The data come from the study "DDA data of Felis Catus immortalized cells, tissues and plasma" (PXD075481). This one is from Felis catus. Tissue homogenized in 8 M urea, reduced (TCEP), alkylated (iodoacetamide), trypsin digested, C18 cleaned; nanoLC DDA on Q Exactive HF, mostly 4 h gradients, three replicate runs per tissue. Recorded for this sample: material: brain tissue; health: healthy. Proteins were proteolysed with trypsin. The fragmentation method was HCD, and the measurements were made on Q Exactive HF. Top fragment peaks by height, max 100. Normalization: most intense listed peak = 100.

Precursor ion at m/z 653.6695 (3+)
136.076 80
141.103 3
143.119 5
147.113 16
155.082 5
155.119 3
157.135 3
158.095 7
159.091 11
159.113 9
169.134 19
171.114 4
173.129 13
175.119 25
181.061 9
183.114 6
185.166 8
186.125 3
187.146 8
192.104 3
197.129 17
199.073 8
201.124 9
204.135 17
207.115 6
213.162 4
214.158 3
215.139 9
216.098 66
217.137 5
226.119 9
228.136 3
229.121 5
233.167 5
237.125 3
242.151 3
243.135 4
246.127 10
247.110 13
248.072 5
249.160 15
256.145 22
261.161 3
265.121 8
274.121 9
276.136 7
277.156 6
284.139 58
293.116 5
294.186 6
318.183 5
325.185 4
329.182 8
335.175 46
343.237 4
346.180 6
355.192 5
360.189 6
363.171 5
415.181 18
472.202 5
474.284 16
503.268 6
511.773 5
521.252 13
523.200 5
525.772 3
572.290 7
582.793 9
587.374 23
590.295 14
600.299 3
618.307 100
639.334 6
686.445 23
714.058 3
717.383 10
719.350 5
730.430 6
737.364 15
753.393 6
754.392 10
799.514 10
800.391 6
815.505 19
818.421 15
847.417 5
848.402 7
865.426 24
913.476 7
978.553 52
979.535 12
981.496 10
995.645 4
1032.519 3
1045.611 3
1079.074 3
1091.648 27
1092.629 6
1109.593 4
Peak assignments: y(1) at 147.113; y(2) at 204.135; y(3) at 335.175; y(4) at 521.252; y(5) at 618.307; y(6) at 717.383; y(7) at 818.421; y(8) at 981.496; b(3) at 343.237; b(4) at 503.268; b(5) at 590.295; b(6) at 737.364; b(7) at 865.426; y(2)-H2O at 186.125; b(4)-H2O²⁺ at 243.135; b(5)-H2O at 572.290; b(6)-H2O at 719.350; b(7)-H2O at 847.417; b(7)-NH3 at 848.402; int PWM at 415.181; int PWMG at 472.202; int C[+57.0215]SFQ at 523.200; immonium Y at 136.076; immonium W at 159.091
Best candidate: KTLC[+57.0215]SFQIYTVPWMGK (almost certain)
Formula: C91H139N21O23S2
Calculated monoisotopic mass: 1957.9794 Da
Backbone bonds with an ion: 13 of 15
Species: Felis catus
Neutral mass: 1957.987 Da
Residues the ladder does not order: K1-L3